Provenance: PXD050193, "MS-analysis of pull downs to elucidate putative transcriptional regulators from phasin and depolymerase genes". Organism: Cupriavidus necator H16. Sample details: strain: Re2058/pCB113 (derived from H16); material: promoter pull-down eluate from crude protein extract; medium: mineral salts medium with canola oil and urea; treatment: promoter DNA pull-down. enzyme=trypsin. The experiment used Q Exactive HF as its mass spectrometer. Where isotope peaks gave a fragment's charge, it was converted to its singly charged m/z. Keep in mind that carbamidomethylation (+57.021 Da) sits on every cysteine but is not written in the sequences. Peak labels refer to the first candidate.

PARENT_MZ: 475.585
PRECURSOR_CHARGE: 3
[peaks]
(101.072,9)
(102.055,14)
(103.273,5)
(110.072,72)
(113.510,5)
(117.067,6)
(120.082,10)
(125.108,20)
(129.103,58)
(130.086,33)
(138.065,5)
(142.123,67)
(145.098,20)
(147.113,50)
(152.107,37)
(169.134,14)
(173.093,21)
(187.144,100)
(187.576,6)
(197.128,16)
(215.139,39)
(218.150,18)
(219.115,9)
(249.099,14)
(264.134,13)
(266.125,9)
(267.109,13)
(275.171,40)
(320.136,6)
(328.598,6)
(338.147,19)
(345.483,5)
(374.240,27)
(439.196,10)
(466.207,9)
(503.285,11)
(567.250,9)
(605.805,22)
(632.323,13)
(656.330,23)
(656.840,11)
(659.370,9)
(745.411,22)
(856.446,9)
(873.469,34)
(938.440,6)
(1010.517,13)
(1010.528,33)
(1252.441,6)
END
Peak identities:
y1 +K 147.113
y2 +A 218.150
y3 +G 275.171
y4 +V 374.240
y5 +E 503.285
y6 +E 632.323
y7 +I 745.411
y8 +Q 873.469
y9 +H 1010.528
y11++ +AE 605.805
y12++ +T 656.330
b2 +LT 215.139
y1-H2O 129.103
y1-NH3 130.086
y8-NH3 856.446
b2-H2O 197.128
a2 187.144
internal-TA-CO 145.098
internal-TA 173.093
internal-EH-H2O 249.099
internal-HQ 266.125
internal-EH 267.109
internal-AEH-H2O 320.136
internal-AEH 338.147
internal-TAEH 439.196
internal-AEHQ 466.207
Imm-Q 101.072
Imm-E 102.055
Imm-H 110.072
Peptide matches:
- LTAEHQIEEVGAK, 99%
Mods: none | Formula: C61H101N17O22 | Theoretical neutral mass: 1423.7307 Da | Bonds covered: 11 of 12 | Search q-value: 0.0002 | Stretches of unproven order: A3-E4